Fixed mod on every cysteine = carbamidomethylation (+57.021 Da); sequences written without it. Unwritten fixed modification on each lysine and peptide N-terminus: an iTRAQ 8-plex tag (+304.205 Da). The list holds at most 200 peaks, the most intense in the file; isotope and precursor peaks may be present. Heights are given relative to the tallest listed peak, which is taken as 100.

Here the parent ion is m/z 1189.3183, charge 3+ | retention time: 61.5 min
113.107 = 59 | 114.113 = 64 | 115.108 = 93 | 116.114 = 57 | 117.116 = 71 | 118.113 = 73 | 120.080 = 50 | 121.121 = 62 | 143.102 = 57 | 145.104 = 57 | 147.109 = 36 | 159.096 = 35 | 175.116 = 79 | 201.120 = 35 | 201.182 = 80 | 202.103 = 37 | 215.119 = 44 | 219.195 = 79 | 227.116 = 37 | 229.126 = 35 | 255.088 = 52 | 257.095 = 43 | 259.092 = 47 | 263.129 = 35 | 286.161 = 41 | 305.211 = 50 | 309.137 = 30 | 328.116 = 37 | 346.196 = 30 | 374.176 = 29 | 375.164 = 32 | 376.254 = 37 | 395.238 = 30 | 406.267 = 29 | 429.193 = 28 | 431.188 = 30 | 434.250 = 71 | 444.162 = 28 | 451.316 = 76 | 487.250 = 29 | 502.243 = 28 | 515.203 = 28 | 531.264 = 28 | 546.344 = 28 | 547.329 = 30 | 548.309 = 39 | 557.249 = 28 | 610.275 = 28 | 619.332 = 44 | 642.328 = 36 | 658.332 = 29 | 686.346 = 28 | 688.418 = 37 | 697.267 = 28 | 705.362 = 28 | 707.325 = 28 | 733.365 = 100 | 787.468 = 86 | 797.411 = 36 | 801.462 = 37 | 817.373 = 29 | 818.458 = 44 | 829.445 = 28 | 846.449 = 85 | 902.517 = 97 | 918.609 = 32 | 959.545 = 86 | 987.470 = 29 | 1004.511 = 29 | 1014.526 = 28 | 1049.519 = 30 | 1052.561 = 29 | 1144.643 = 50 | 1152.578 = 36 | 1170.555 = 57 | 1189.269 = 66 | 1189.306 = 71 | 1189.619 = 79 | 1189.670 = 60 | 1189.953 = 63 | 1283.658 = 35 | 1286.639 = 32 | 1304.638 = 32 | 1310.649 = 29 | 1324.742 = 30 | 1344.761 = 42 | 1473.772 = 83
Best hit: ENANLLPDDMKQDESLLEDVWTLLR
Confidence in the match: very high, 99%
Calculated mass: 3564.8595 Da
Intensity explained: 41%
Bonds covered: 14 of 24
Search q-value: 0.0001
Order not shown by the fragments: P7-D9, M10-D13, S15-L16, L17-E18, W21-L24
Peak annotations: tag reporter at 113.11 | tag reporter at 114.11 | tag reporter at 115.11 | tag reporter at 116.11 | tag reporter at 117.12 | tag reporter at 118.11 | tag reporter at 121.12 | y1 at 175.12 | tag ion at 305.21 | a1 at 406.27 | b1 at 434.25 | b2-NH3 at 531.26 | b2 at 548.31 | b3 at 619.33 | y5 at 688.42 | b4 at 733.37 | y6 at 787.47 | a5 at 818.46 | b5-NH3 at 829.45 | b5 at 846.45 | y7 at 902.52 | b6 at 959.55 | y8-NH3 at 1014.53 | y9 at 1144.64 | b9 at 1286.64 | y11 at 1344.76 | y12 at 1473.77

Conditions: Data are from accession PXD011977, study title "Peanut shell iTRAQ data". Source organism: Arachis hypogaea. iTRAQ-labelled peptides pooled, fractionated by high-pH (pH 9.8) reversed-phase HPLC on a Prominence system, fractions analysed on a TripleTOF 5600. Recorded for this sample: run type: fraction series; material: shell; extract: high-pH reversed-phase peptide fraction; itraq channels: mixed treatment conditions. Proteolysis: trypsin. The mass spectrometer was TripleTOF 5600.